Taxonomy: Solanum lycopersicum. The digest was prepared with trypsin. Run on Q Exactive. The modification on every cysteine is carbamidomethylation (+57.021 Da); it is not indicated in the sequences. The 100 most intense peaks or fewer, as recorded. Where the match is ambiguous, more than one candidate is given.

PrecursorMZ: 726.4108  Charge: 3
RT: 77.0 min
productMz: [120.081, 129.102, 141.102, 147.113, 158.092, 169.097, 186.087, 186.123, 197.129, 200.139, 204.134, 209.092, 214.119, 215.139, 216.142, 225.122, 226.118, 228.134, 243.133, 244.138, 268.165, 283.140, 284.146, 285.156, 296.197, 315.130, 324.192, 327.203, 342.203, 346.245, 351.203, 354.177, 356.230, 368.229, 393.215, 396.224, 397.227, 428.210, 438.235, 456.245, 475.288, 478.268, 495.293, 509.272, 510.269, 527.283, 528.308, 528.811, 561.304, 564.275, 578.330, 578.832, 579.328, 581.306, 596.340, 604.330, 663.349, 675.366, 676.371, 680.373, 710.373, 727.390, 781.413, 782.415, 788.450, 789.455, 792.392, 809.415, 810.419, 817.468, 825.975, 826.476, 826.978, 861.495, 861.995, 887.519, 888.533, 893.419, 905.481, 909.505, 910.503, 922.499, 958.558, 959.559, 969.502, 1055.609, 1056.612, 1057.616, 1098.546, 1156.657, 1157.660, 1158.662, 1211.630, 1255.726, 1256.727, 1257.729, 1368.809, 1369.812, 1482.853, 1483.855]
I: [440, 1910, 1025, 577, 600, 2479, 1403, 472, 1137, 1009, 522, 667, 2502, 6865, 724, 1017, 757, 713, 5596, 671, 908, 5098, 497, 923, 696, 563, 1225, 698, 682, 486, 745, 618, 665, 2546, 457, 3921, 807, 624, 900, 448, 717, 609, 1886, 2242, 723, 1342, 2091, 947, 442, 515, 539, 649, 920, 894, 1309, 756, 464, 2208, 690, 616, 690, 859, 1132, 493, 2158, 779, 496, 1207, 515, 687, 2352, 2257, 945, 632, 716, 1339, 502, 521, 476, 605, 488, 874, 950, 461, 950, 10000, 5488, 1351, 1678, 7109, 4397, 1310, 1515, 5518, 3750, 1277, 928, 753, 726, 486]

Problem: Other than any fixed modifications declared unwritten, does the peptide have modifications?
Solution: No reportable modification.

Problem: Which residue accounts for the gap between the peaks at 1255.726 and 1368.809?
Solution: The step is 113.083; leucine or isoleucine (L/I) has residue mass 113.084 and matches it.

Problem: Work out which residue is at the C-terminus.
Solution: Lysine (K)

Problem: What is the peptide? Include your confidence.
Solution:
1. ELVNAPANIVTPAVLAEEAKK [almost certain]

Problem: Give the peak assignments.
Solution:
ion	m/z
y1	147.113
y3	346.245
y4	475.288
y5	604.330
y6	675.366
y7	788.450
y8	887.519
y9	958.558
y10	1055.609
y10(2+)	528.308
y11	1156.657
y11(2+)	578.832
y12	1255.726
y13	1368.809
y14	1482.853
y16(2+)	825.975
y17(2+)	861.495
b2	243.133
b3	342.203
b4	456.245
b5	527.283
b8	809.415
b9	922.499
y1-H2O	129.102
y16-NH3(2+)	817.468
y18-H2O(2+)	909.505
b2-H2O	225.122
b3-H2O	324.192
b4-H2O	438.235
b5-H2O	509.272
b8-NH3	792.392
b9-NH3	905.481
a2	215.139
internal AP-CO	141.102
internal NA-CO	158.092
internal AP	169.097
internal NA	186.087
internal VN-CO	186.123
internal AK	200.139
internal VN	214.119
internal NI	228.134
internal PAV	268.165
internal NAP	283.140
internal VNA	285.156
internal LVN	327.203
internal NAPA	354.177
internal PANI	396.224
internal PANIV	495.293
internal PANIVT	596.340
a2+i	216.142
b2+i	244.138
internal NAP+i	284.146
internal PANI+i	397.227
y10(2+)+i	528.811
y11(2+)+i	579.328
y6+i	676.371
y7+i	789.455
b8+i	810.419
y16(2+)+i	826.476
y16(2+)+2i	826.978
y17(2+)+i	861.995
y9+i	959.559
y10+i	1056.612
y10+2i	1057.616
y11+i	1157.660
y11+2i	1158.662
y12+i	1256.727
y12+2i	1257.729
y13+i	1369.812
y14+i	1483.855
Further peaks fit a co-eluting peptide: NKLEGDVSFLFGK (2+), giving y2 204.134, y3 351.203, b3 356.230, y9 969.502, y10 1098.546, y11 1211.630